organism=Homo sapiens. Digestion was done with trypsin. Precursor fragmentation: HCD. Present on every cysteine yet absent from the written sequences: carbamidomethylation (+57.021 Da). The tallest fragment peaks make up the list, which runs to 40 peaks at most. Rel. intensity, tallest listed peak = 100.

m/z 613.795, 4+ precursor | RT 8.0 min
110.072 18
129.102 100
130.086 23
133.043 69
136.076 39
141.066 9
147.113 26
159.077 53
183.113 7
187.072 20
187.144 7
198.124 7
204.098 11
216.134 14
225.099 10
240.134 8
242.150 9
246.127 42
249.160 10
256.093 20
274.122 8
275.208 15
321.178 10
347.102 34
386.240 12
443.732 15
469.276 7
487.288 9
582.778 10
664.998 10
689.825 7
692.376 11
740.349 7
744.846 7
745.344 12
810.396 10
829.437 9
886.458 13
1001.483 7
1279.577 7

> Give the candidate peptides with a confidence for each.
DACLTGSKIQVDYDGHCKEKK
Match probability: 0.99
Next best: none close

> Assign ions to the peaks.
immonium H (110.072), y1-H2O (129.102), y1-NH3 (130.086), immonium C(cam) (133.043), immonium Y (136.076), y1 (147.113), a2 (159.077), b2 (187.072), internal SK-H2O (198.124), internal SK (216.134), internal IQ (242.150), internal CL-CO (246.127), internal CL (274.122), y2 (275.208), b3 (347.102), y3-H2O (386.240), y7(2+) (443.732), y9(2+) (582.778), y17(3+) (664.998), y11(2+) (689.825), y5 (692.376), y12-H2O(2+) (744.846), y12-NH3(2+) (745.344), y13(2+) (810.396), y6 (829.437), y7 (886.458), y8 (1001.483), y10 (1279.577)

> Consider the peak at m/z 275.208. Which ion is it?
m/z 275.208, ion y2, the last 2 residues (KK), charge 1+.

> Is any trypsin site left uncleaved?
3, C-terminal to K8, K18 and K20.

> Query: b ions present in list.
b2 and b3.

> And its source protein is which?
Follistatin-related protein 1 (FSTL1, Q12841), residues 82 to 102.